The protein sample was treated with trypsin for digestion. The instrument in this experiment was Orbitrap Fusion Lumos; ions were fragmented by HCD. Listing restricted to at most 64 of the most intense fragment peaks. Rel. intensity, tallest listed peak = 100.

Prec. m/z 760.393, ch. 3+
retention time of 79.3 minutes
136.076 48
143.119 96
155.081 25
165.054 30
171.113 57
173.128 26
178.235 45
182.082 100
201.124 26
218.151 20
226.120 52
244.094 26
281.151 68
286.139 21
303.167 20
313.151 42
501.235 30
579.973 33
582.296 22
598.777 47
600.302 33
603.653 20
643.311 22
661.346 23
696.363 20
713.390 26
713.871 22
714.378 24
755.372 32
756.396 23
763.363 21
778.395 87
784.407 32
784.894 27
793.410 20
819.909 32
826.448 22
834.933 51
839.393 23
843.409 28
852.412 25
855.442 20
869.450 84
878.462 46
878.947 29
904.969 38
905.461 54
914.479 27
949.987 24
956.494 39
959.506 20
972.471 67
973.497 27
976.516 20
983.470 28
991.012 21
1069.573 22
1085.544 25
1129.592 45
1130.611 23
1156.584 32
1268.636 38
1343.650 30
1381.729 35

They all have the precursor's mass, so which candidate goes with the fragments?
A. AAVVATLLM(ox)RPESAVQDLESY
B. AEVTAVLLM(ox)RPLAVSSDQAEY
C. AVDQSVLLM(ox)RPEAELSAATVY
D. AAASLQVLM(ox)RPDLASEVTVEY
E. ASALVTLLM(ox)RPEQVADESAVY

Final answer: C, AVDQSVLLM(ox)RPEAELSAATVY. Compare the matched b and y ions: 1 for A, 1 for B, 13 for C, 4 for D and 2 for E.

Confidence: confident
Assignments:
imm(Y) 136.076
a2 143.119
b2 171.113
internal-LS-CO 173.128
y1 182.082
internal-LS 201.124
internal-DQ 244.094
y2 281.151
b3 286.139
b5 501.235
b6-H2O 582.296
b6 600.302
b7-NH3 696.363
b7 713.390
b13++ 713.871
b13++ M+1 714.378
b14++ 778.395
b15++ 834.933
b16-H2O++ 869.450
b16++ 878.462
b17-H2O++ 904.969
b17-NH3++ 905.461
b9-NH3 956.494
b9 973.497
b19-H2O++ 991.012
b10 1129.592